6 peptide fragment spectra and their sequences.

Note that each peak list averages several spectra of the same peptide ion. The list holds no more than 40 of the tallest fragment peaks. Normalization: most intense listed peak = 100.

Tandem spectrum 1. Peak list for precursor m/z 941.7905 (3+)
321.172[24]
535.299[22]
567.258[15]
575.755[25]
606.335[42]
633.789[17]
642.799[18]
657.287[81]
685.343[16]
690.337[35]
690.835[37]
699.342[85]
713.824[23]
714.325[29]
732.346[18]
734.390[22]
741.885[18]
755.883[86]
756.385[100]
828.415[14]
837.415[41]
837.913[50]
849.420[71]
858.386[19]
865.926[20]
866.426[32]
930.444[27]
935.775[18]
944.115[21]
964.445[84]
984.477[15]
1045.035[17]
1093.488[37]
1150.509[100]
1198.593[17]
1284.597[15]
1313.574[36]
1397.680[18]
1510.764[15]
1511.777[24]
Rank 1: DTLYDLHPEISLLYGEDN(deam)GAATLSSK [0.90]
Assigned peaks: 321.172 (y3 +SSK); 535.299 (y5 +TL); 606.335 (y6 +A); 734.390 (y8 +GA); 849.420 (y9 +N(deam)); 964.445 (y10 +D); 1093.488 (y11 +E); 1150.509 (y12 +G); 575.755 (y12(2+)); 1313.574 (y13 +Y); 657.287 (y13(2+)); 713.824 (y14(2+) +L); 858.386 (b7); 1284.597 (b11); 642.799 (b11(2+)); 1397.680 (b12 +L); 699.342 (b12(2+)); 1510.764 (b13 +L); 755.883 (b13(2+)); 837.415 (b14(2+) +Y); 865.926 (b15(2+) +G); 930.444 (b16(2+) +E); 633.789 (b11-H2O(2+)); 690.337 (b12-H2O(2+)); 828.415 (b14-H2O(2+)); 935.775 (precursor-H2O(3+)); 690.835 (b12-H2O(2+) M+1); 714.325 (y14(2+) M+1); 756.385 (b13(2+) M+1); 837.913 (b14(2+) M+1); 866.426 (b15(2+) M+1); 1511.777 (b13 M+1)

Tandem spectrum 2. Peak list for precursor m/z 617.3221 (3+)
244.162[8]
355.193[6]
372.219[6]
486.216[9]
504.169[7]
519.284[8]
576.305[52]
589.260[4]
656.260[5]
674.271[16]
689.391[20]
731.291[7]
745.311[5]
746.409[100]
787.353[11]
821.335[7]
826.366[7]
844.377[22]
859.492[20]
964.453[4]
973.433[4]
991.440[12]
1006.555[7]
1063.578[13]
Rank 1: AVGEEMGIGFLGLGFQPK [0.99]
Assigned peaks: 244.162 (y2 +PK); 372.219 (y3 +Q); 519.284 (y4 +F); 576.305 (y5 +G); 689.391 (y6 +L); 746.409 (y7 +G); 859.492 (y8 +L); 1006.555 (y9 +F); 1063.578 (y10 +G); 486.216 (b5); 674.271 (b7 +MG); 787.353 (b8 +I); 844.377 (b9 +G); 991.440 (b10 +F); 355.193 (y3-NH3); 656.260 (b7-H2O); 826.366 (b9-H2O); 973.433 (b10-H2O)

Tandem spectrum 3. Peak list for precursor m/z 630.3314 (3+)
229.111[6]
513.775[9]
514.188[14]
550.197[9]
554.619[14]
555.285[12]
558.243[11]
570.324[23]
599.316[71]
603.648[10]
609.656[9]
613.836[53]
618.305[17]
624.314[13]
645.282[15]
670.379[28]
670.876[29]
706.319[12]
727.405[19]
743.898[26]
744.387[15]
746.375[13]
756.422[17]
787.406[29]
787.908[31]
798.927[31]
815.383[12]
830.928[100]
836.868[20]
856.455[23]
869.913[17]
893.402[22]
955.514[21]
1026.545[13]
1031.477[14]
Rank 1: DLSSM(ox)LSLAVEKPGAAAGR [0.99]
Assigned peaks: 599.316 (y7); 727.405 (y8 +K); 856.455 (y9 +E); 955.514 (y10 +V); 1026.545 (y11 +A); 513.775 (y11(2+)); 570.324 (y12(2+) +L); 613.836 (y13(2+) +S); 670.379 (y14(2+) +L); 743.898 (y15(2+) +M(ox)); 787.406 (y16(2+) +S); 830.928 (y17(2+) +S); 229.111 (b2 +DL); 550.197 (b5 +SSM(ox)); 798.927 (y17-CH4SO(2+)); 645.282 (b6-H2O); 624.314 (precursor-H2O(3+)); 670.876 (y14(2+) M+1); 787.908 (y16(2+) M+1)

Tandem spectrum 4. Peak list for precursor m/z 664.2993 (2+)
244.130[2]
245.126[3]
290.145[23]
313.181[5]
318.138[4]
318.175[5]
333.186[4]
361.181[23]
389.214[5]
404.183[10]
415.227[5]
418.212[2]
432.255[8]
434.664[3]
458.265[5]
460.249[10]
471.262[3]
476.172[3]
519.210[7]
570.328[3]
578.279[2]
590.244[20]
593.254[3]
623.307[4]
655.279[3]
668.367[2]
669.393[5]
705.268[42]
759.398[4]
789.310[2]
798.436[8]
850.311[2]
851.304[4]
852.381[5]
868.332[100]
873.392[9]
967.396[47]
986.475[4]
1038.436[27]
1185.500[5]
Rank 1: AAFAVYDADGDGR [0.99]
Assigned peaks: 404.183 (y4); 519.210 (y5 +D); 590.244 (y6 +A); 705.268 (y7 +D); 868.332 (y8 +Y); 434.664 (y8(2+)); 967.396 (y9 +V); 1038.436 (y10 +A); 1185.500 (y11 +F); 593.254 (y11(2+)); 290.145 (b3 +AAF); 361.181 (b4 +A); 460.249 (b5 +V); 623.307 (b6 +Y); 850.311 (y8-H2O); 851.304 (y8-NH3); 333.186 (a4); 432.255 (a5); 655.279 (precursor-H2O(2+)); 318.175 (int(FAV)); 389.214 (int(AFAV))

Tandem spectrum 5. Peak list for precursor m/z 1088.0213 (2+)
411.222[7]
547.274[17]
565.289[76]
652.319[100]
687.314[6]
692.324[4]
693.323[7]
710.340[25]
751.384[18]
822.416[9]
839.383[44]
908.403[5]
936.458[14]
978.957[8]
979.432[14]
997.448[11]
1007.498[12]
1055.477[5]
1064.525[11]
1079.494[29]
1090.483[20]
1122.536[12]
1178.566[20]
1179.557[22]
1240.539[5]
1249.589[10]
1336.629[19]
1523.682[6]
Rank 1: AFGSALYESAGGGANAVSPGYTK [0.99]
Assigned peaks: 411.222 (y3 +YTK); 565.289 (y5 +PG); 652.319 (y6 +S); 751.384 (y7 +V); 822.416 (y8 +A); 936.458 (y9 +N); 1007.498 (y10 +A); 1064.525 (y11 +G); 1178.566 (y13 +GG); 1249.589 (y14 +A); 1336.629 (y15 +S); 978.957 (y21(2+)); 547.274 (b6); 710.340 (b7 +Y); 839.383 (b8 +E); 997.448 (b10 +SA); 1523.682 (b17); 692.324 (b7-H2O); 908.403 (b9-H2O); 979.432 (b10-H2O); 1079.494 (precursor-NH3(2+)); 1179.557 (y13 M+1)

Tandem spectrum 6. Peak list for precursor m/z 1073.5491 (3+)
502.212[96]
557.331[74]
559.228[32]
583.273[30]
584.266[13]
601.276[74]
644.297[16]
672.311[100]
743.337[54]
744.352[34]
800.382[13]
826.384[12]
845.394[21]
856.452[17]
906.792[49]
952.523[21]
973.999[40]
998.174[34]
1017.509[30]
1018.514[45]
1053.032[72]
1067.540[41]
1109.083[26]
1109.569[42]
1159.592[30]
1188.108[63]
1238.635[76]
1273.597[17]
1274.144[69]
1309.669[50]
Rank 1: DISGEVAATGTLASSFSIGQEVFGSLHPTALR [0.90]
Assigned peaks: 557.331 (y5); 856.452 (y16(2+)); 1109.083 (y21(2+)); 1159.592 (y22(2+) +T); 1188.108 (y23(2+) +G); 1238.635 (y24(2+) +T); 1274.144 (y25(2+) +A); 1309.669 (y26(2+) +A); 502.212 (b5); 601.276 (b6 +V); 672.311 (b7 +A); 743.337 (b8 +A); 1273.597 (b14); 583.273 (b6-H2O); 826.384 (b9-H2O); 1067.540 (precursor-H2O(3+)); 744.352 (b8 M+1); 1109.569 (y21(2+) M+1)

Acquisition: The sample derives from Zea mays. Fragment ions were generated by CID.